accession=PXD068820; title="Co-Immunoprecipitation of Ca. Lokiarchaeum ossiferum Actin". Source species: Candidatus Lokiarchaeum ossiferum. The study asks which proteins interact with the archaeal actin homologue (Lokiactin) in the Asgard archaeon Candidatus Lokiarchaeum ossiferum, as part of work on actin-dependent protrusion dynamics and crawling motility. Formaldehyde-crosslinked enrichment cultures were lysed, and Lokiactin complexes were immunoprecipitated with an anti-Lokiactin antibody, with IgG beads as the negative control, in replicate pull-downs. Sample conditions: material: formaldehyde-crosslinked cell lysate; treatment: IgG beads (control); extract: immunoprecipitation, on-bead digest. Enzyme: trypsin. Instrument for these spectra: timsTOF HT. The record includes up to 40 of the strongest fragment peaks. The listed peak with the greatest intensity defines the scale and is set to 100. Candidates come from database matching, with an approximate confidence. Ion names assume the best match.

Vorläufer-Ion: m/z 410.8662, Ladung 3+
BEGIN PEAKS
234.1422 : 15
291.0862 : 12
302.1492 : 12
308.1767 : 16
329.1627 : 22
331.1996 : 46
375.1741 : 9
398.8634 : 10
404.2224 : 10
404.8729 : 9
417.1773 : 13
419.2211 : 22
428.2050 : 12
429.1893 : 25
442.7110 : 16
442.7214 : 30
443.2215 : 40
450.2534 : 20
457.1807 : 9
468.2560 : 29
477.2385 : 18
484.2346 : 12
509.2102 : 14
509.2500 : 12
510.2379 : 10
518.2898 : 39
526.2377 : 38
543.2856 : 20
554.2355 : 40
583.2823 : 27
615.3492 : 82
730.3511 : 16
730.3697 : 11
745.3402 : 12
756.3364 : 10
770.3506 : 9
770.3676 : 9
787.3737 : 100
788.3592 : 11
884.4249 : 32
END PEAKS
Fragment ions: 234.1422 y2, 302.1492 int. FPG, 329.1627 b3-H2O, 331.1996 y3, 417.1773 int. PGFD, 457.1807 int. GFDH, 468.2560 y4, 554.2355 int. PGFDH, 583.2823 y5, 730.3511 y6, 770.3506 y7-NH3, 787.3737 y7, 884.4249 y8
Assignment: QAFPGFDHPSK, very strong, 99%
Formula: C57H79N15O16; Precursor error: -5.0 ppm; Matched intensity: 41%; Bonds covered: 7 of 10; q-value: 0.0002; From protein: Aminopeptidase (NEF87_002582, A0ABY6HVA7); Location: 125-135